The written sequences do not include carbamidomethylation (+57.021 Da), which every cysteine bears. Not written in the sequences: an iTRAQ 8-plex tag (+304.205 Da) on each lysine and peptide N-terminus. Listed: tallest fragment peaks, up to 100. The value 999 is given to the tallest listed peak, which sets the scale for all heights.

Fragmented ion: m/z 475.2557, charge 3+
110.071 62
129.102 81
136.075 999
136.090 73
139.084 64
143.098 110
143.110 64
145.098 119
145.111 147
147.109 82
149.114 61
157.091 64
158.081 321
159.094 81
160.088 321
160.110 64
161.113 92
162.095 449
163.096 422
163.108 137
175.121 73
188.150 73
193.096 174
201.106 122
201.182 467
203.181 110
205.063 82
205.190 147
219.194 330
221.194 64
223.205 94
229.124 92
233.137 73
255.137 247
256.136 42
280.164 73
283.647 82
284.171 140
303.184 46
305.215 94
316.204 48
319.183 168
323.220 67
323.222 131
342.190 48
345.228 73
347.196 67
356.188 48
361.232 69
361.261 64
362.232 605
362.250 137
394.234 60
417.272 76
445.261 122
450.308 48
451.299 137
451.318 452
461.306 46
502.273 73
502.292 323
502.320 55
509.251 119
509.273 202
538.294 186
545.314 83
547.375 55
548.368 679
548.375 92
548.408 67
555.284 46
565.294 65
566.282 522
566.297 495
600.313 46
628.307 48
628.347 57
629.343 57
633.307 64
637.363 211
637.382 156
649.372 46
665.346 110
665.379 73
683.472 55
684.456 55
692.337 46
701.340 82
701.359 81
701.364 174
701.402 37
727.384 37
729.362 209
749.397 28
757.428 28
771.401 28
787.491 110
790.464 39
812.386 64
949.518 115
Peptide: GM(ox)GYM(ox)PK
Confidence: 99%
PTMs: oxidation on M2 and oxidation on M5
Formula: C48[13C]14H102N14[15N]2O17S2
Theoretical neutral mass: 1422.7461 Da
Precursor mass error: -0.6 ppm
Intensity explained: 31%
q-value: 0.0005
Assigned peaks: imm. Y (136.075) | cleaved tag (305.215) | b_1 (362.232) | y_1 (451.318) | b_3-CH4SO (502.292) | b_2 (509.273) | a_3 (538.294) | y_2 (548.368) | b_3 (566.297) | a_4 (701.359) | b_4 (729.362)

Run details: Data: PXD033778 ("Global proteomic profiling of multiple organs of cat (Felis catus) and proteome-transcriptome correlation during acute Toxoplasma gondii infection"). Source organism: Felis catus. Experimental condition: time: 7 days post-infection. Protease for the digest: trypsin. Instrument | TripleTOF 5600.